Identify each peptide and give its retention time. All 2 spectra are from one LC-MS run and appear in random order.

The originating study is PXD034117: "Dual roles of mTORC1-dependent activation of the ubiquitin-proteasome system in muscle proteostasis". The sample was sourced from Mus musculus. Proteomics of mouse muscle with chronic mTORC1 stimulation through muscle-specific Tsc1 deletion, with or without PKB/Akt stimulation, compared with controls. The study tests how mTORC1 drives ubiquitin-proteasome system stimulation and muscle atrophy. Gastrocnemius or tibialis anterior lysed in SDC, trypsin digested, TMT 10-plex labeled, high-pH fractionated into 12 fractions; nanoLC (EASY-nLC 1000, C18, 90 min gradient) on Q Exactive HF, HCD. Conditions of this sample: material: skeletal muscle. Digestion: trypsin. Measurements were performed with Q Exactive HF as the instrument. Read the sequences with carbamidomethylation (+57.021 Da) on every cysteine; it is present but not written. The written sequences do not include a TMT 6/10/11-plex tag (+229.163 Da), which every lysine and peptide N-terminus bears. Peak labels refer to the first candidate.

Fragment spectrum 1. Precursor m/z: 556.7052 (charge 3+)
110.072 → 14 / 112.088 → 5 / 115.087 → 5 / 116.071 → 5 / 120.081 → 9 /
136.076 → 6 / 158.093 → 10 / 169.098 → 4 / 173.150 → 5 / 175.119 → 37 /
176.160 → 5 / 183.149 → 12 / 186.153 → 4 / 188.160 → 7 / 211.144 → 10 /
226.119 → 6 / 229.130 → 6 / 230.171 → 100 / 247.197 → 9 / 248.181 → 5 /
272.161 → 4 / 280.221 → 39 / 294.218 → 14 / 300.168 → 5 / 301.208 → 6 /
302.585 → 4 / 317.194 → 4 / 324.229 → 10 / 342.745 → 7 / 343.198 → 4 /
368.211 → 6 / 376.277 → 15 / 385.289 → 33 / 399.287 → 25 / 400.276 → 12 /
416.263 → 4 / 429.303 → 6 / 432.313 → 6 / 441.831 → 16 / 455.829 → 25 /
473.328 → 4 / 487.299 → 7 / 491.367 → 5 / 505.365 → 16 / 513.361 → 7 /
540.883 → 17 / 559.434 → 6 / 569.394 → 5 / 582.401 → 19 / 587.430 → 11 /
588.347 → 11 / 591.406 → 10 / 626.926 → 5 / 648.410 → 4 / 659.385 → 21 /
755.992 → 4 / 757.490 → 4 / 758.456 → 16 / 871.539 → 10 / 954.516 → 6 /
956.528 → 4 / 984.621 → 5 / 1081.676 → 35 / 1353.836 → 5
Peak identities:
- imm. R-NH3, 112.09
- y1-NH3, 158.09
- y1, 175.12
- int(PI-CO), 183.15
- int(PI), 211.14
- y2-NH3, 229.13
- intact tag, 230.17
- int(VAT), 272.16
- b1 2+, 294.22
- y3-NH3, 300.17
- y3, 317.19
- int(PIL), 324.23
- b2 2+, 342.75
- int(VATA), 343.20
- b3 2+, 399.29
- y4, 416.26
- b4 2+, 455.83
- y5, 487.30
- b5 2+, 505.37
- b6 2+, 540.88
- a1, 559.43
- b7-H2O 2+, 582.40
- b1, 587.43
- y6, 588.35
- b7 2+, 591.41
- b8 2+, 626.93
- y7, 659.39
- y8, 758.46
- y9, 871.54
- y10, 984.62
- y11, 1081.68
Peptide: KPILVATAVAAR (confident, 99%)
RT: 47.6 min

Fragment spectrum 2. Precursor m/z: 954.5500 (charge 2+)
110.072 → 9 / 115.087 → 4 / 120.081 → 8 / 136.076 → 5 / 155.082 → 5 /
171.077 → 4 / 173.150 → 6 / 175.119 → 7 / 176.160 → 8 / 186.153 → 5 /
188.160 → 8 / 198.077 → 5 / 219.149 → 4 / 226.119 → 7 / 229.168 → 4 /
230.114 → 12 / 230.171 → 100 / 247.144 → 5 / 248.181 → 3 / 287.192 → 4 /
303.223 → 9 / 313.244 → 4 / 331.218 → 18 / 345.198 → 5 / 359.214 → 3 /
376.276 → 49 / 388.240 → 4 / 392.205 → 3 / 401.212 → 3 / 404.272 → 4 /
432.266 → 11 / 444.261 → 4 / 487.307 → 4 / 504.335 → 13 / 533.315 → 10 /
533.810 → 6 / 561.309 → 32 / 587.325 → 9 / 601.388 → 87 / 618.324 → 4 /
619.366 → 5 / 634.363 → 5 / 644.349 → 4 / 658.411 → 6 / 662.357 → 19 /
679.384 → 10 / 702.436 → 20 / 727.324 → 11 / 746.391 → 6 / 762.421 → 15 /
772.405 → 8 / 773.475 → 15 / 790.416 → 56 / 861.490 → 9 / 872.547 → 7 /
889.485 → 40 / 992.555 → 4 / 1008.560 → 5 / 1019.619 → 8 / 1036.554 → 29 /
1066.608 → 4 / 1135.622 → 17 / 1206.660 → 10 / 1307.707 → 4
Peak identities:
- imm. F, 120.08
- int(VF-CO), 219.15
- int(PQ), 226.12
- int(TQ), 230.11
- intact tag, 230.17
- int(VF), 247.14
- a1, 303.22
- b1, 331.22
- y1, 376.28
- a2, 404.27
- b2, 432.27
- y2-NH3, 487.31
- y2, 504.34
- a3, 533.32
- b3, 561.31
- y3, 601.39
- a4, 634.36
- b4-H2O, 644.35
- b4, 662.36
- y4, 702.44
- a5, 762.42
- b5-H2O, 772.41
- y5, 773.48
- b5, 790.42
- a6, 861.49
- y6, 872.55
- b6, 889.49
- a7, 1008.56
- y7, 1019.62
- b7, 1036.55
- b8, 1135.62
- b9, 1206.66
- b10, 1307.71
Peptide: TTETQVFVATPQK (confident, 99%)
RT: 49.2 min